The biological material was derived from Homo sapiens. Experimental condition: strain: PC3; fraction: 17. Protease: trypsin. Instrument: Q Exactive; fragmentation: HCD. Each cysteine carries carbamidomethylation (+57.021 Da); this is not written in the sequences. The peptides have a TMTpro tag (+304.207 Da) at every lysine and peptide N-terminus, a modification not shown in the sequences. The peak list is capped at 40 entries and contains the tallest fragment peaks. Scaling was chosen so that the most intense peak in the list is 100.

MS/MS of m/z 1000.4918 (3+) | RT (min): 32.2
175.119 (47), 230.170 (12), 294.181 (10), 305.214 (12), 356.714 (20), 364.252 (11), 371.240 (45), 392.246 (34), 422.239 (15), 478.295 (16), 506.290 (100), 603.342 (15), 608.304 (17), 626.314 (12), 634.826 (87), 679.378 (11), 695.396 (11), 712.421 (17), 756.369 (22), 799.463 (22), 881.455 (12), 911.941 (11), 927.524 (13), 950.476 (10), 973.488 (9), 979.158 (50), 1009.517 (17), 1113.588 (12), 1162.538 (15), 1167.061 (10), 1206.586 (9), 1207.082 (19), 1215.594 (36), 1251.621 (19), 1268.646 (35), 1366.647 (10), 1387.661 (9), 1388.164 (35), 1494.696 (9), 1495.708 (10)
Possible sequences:
1) SNPPVQGEVM[Oxidation]EGADNQGAGEQGRPVR (very likely)
PTMs: oxidation on M10
Calculated mass: 2998.4488 Da
Mass error: +1.6 ppm
Intensity explained: 79%
Bonds covered: 11 of 25
Specificity: one end was not made by the enzyme
Order not shown by the fragments: P4-V5, G7-E8, V9-E11, G12-D14, N15-E20, Q21-R23, P24-V25
Explained peaks:
y1: 175.119
internal PPV: 294.181
whole tag: 305.214
y6(2+): 356.714
a1: 364.252
y3: 371.240
b1: 392.246
internal PPVQ: 422.239
a2: 478.295
b2: 506.290
b3: 603.342
internal PPVQGE: 608.304
y12-NH3(2+): 626.314
y12(2+): 634.826
y6-NH3: 695.396
y6: 712.421
y15(2+): 756.369
b5: 799.463
y8-NH3: 881.455
b6: 927.524
p-CH4SO(3+): 979.158
y10-NH3: 1009.517
b8: 1113.588
y12-NH3: 1251.621
y12: 1268.646
y13-NH3: 1366.647
y15-NH3: 1494.696
y15-NH3 M+1: 1495.708